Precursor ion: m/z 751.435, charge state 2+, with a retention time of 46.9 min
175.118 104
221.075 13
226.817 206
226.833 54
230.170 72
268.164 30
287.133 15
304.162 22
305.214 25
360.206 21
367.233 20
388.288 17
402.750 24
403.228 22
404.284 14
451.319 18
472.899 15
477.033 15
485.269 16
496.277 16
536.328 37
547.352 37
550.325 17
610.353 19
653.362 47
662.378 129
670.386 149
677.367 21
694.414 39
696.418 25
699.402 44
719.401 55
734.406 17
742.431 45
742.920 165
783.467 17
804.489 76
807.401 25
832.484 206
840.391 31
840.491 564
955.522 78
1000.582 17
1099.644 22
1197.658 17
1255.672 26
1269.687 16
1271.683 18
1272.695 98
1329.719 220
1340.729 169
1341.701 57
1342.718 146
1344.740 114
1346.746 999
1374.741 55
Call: NK[+304.2071]DGIPAVVER, confident, 99%
Formula: C59[13C]7H113N17[15N]2O20
Calculated monoisotopic mass: 1500.8585 Da
Share of listed intensity explained: 42%
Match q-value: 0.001
Stretches of unproven order: P6-A7
Interpreted peaks: 840.491 is y8, 832.484 is b5, 742.920 is p-17^2, 670.386 is y6, 662.378 is b3, 175.118 is y1, 955.522 is y9, 804.489 is a5, 719.401 is b4, 653.362 is y6-17, 742.431 is p-18^2, 694.414 is y10^2, 547.352 is b2, 268.164 is internal GIP, 305.214 is whole tag, 403.228 is y3, 304.162 is y2, 1099.644 is b8, 367.233 is internal PAVV, 783.467 is y7, 550.325 is b8^2, 1000.582 is b7, 485.269 is y4-17, 496.277 is internal PAVVE, 287.133 is y2-17

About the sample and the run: The protease used was trypsin. Source instrument: Orbitrap Fusion Lumos.